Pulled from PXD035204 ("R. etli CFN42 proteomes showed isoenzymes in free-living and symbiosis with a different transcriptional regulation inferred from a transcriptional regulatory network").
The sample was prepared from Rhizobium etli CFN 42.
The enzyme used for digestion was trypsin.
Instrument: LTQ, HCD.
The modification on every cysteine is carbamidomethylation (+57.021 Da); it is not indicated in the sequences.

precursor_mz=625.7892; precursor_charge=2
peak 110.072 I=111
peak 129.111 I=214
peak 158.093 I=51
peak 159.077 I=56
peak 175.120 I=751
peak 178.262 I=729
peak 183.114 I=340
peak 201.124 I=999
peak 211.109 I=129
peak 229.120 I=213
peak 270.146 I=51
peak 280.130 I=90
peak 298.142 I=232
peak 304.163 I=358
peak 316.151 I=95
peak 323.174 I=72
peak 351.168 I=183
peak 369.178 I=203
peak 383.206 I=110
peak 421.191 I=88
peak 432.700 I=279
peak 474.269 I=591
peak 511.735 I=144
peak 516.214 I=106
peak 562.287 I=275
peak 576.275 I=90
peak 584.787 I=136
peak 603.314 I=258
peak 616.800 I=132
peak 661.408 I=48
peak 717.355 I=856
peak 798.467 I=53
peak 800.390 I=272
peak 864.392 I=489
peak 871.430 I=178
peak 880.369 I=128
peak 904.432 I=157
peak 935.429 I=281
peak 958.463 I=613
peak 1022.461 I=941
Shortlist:
1. EVSAM(+15.99)NEGIER | very high, 99%
Molecular formula: C49H83N15O21S | Precursor error: +2.4 ppm | Share of listed intensity explained: 73% | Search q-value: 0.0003 | Source protein: Hypothetical conserved protein (RHE_CH02340, Q2K7R6) | Location: 210-220 | Species: Rhizobium etli | Precursor neutral mass: 1249.564 Da
Ions assigned:
175.120	y1
304.163	y2
474.269	y4
603.314	y5
717.355	y6
864.392	y7
432.700	y7 2+
935.429	y8
1022.461	y9
511.735	y9 2+
229.120	b2
316.151	b3
158.093	y1-NH3
800.390	y7-CH4SO
871.430	y8-CH4SO
958.463	y9-CH4SO
211.109	b2-H2O
298.142	b3-H2O
369.178	b4-H2O
516.214	b5-H2O
201.124	a2
159.077	int SA